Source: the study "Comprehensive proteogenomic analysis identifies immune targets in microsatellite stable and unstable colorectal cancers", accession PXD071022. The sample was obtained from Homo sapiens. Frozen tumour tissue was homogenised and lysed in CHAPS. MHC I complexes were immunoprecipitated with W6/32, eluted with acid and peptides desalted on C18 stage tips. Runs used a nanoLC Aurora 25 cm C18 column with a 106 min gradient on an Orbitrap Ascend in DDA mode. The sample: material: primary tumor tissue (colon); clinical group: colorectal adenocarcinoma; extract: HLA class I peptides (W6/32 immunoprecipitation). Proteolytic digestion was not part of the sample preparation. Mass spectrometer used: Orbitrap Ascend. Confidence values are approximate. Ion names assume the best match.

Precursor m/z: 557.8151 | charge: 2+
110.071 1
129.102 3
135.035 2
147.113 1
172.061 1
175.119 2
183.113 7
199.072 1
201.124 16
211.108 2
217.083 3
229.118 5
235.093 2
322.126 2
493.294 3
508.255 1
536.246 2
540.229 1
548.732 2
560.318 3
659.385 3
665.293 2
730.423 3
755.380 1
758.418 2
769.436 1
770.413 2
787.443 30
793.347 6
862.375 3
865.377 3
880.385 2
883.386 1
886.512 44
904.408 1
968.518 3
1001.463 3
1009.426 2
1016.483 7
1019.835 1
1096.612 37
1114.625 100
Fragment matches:
m/z 1114.625: prec
m/z 886.512: y8
m/z 787.443: y7
m/z 201.124: a2
m/z 229.118: b2
m/z 968.518: b9
m/z 730.423: y6
m/z 659.385: y5
m/z 129.102: y1-H2O
m/z 493.294: y9^2
m/z 560.318: y4
m/z 211.108: b2-H2O
m/z 770.413: y7-NH3
m/z 147.113: y1
m/z 769.436: y7-H2O
Top candidate: EVVGAVRQEK, 0.99
Modifications: none; Matched intensity: 69%; Bond coverage: 7 of 9; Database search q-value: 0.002; Protein match: Inositol 1,4,5-triphosphate receptor associated 1 (IRAG1, Q9Y6F6); Measured neutral mass: 1113.616 Da; Stretches of unproven order: R7-E9